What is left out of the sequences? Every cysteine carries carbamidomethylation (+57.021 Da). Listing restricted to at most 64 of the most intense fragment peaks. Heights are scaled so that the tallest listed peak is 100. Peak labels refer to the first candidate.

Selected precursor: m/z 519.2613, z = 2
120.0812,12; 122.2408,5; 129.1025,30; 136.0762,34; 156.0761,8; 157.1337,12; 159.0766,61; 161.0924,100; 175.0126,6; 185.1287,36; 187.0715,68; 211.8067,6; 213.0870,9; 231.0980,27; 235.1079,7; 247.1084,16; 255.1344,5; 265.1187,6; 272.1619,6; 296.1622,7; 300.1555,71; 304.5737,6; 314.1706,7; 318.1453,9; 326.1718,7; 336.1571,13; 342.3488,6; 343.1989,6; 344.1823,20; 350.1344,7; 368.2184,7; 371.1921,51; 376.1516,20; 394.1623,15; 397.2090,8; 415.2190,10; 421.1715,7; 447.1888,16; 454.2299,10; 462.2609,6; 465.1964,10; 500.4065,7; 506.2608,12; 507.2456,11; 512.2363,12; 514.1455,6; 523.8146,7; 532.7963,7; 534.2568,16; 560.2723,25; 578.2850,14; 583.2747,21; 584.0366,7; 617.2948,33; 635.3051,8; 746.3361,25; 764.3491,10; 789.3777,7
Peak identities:
- 161.0924: y2 +AA
- 187.0715: b2 +DA
- 300.1555: b3 +L
- 371.1921: b4 +A
- 534.2568: b5 +Y
- 635.3051: b6 +T
- 764.3491: b7 +E
- 617.2948: b6-H2O
- 746.3361: b7-H2O
- 159.0766: a2
- 272.1619: a3
- 343.1989: a4
- 506.2608: a5
- 157.1337: int(AL-CO)
- 185.1287: int(AL)
- 213.0870: int(TE-H2O)
- 231.0980: int(TE)
- 235.1079: int(AY)
- 247.1084: int(YT-H2O)
- 265.1187: int(YT)
- 296.1622: int(ELA-H2O)
- 314.1706: int(ELA)
- 318.1453: int(AYT-H2O)
- 326.1718: int(TEL-H2O)
- 336.1571: int(AYT)
- 344.1823: int(TEL)
- 376.1516: int(YTE-H2O)
- 394.1623: int(YTE)
- 415.2190: int(TELA)
- 465.1964: int(AYTE)
- 507.2456: int(YTEL)
- 136.0762: imm(Y)
Top hit: DALAYTELAA
Match probability: 99%
Alternatives: none found
Modified residues: none; Formula: C46H72N10O17; Monoisotopic mass: 1036.5077 Da; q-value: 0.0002

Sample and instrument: The sample material stems from Trichoplusia ni. Experimental condition: strain: High Five cells; material: purified recombinant human UBR4/KCMF1/CALM1 complex with copurified insect proteins; extract: HisTrap affinity and size-exclusion purification. The proteins underwent Asp-N digestion. The measurements used Orbitrap Exploris 480 as the mass spectrometer and HCD for fragmentation.